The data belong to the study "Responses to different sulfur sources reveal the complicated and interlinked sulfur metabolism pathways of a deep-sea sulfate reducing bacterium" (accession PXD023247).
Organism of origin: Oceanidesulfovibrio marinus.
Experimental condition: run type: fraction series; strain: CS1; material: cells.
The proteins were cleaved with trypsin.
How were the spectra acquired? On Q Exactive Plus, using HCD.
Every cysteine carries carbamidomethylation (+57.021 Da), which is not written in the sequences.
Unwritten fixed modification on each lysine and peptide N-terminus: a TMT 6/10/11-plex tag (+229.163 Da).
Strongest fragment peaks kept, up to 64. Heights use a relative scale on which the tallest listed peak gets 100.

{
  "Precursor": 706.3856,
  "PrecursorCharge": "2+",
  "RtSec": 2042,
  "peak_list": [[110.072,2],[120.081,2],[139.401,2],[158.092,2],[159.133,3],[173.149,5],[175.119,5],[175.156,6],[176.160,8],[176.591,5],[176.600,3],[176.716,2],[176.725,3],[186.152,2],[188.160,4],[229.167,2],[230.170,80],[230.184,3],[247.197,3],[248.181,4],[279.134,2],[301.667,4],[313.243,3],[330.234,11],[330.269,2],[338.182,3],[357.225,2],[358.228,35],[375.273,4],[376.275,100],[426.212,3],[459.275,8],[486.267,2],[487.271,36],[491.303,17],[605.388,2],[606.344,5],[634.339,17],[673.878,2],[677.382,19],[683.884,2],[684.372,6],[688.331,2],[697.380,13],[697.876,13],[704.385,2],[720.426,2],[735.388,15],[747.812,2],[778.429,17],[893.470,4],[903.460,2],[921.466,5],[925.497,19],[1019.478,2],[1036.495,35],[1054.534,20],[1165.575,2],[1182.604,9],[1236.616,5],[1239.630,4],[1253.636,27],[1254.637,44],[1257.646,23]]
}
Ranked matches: {"QEFTWDK": "99%"}
Theoretical neutral mass: 1410.7549 Da
Protein match: Glycogen synthase (glgA, A0ABX6NBJ3)
Residues: 464-470
Protein's organism: Oceanidesulfovibrio marinus
Residues the ladder does not order: none
Labelled peaks:
y1: 376.275
y2: 491.303
y3: 677.382
y4: 778.429
y5: 925.497
y6: 1054.534
b1: 358.228
b2: 487.271
b3: 634.339
b4: 735.388
b5: 921.466
b6: 1036.495
b5-H2O: 903.460
a1: 330.234
a2: 459.275
a3: 606.344
a5: 893.470
precursor-H2O++: 697.380
precursor-NH3++: 697.876
Imm-F: 120.081
intact tag: 230.170